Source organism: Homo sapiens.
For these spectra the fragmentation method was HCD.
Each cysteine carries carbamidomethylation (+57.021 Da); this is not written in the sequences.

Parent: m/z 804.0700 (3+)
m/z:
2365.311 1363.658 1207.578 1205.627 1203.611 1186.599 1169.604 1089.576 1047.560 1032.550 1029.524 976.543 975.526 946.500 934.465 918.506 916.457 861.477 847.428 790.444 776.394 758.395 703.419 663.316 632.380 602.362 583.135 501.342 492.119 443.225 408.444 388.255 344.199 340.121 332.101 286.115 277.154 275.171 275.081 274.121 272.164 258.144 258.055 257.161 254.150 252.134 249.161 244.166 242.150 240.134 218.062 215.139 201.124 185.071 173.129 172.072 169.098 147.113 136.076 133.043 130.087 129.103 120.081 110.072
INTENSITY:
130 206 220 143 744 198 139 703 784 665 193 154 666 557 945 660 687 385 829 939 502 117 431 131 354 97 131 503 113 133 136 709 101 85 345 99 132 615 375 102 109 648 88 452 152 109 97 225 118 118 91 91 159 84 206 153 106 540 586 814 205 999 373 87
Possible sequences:
1) KQGEYGLASICNGGGGASAMLIQK - firm, 99%
Modified residues: only the fixed ones; Formula: C101H168N30O34S2; Calculated monoisotopic mass: 2409.1781 Da; Error: +4.2 ppm; Species: Homo sapiens; Precursor neutral mass: 2409.188 Da; Stretches of unproven order: K1-Q2, G3-E4, Y5-G6
Fragment assignments: y1 at 147.113, y2 at 275.171, y3 at 388.255, y4 at 501.342, y5 at 632.380, y6 at 703.419, y7 at 790.444, y8 at 861.477, y9 at 918.506, y10 at 975.526, y11 at 1032.550, y12 at 1089.576, y13 at 1203.611, y14 at 1363.658, b2 at 257.161, b4 at 443.225, b6 at 663.316, b7 at 776.394, b8 at 847.428, b9 at 934.465, b10 at 1047.560, b11 at 1207.578, y1-18 at 129.103, y1-17 at 130.087, y2-17 at 258.144, y13-17 at 1186.599, b2-17 at 240.134, b9-18 at 916.457, b10-18 at 1029.524, NG internal at 172.072, SI-28 internal at 173.129, SI internal at 201.124, IQ internal at 242.150, IC internal at 274.121, CN internal at 275.081, NGGG internal at 286.115, CNG internal at 332.101, imm C(cam) at 133.043, imm Y at 136.076